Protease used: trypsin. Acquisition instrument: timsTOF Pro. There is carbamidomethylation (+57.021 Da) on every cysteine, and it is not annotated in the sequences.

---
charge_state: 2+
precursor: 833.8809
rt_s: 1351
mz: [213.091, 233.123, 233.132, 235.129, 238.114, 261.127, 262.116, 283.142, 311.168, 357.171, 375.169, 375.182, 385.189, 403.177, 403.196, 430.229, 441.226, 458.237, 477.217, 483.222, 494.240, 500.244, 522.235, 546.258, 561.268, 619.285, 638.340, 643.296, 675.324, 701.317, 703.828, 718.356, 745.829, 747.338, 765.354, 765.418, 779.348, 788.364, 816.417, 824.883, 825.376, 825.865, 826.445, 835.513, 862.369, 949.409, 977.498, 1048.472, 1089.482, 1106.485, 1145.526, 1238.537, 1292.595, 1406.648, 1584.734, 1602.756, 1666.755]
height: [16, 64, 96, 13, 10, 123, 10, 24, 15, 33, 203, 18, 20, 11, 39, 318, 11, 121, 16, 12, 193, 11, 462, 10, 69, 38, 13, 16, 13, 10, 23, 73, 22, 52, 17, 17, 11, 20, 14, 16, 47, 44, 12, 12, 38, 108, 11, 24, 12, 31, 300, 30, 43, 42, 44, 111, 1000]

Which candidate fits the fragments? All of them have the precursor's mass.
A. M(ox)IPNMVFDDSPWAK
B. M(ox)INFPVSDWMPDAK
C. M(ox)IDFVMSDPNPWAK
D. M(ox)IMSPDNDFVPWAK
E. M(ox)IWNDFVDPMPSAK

Option B. Matched b and y ions by option: 4 for A, 16 for B, 3 for C, 4 for D and 3 for E.

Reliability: 99%
Explained peaks: 233.132 a2; 261.127 b2; 262.116 internal-NF; 311.168 b3-CH4SO; 375.169 b3; 430.229 y4; 458.237 b4-CH4SO; 494.240 a4; 522.235 b4; 561.268 y5; 619.285 b5; 703.828 y12++; 718.356 b6; 747.338 y6; 788.364 b7-NH3; 824.883 parent-H2O++; 825.376 parent-NH3++; 862.369 y7; 949.409 y8; 1048.472 y9; 1089.482 b9-NH3; 1106.485 b9; 1145.526 y10; 1292.595 y11; 1406.648 y12; 1666.755 parent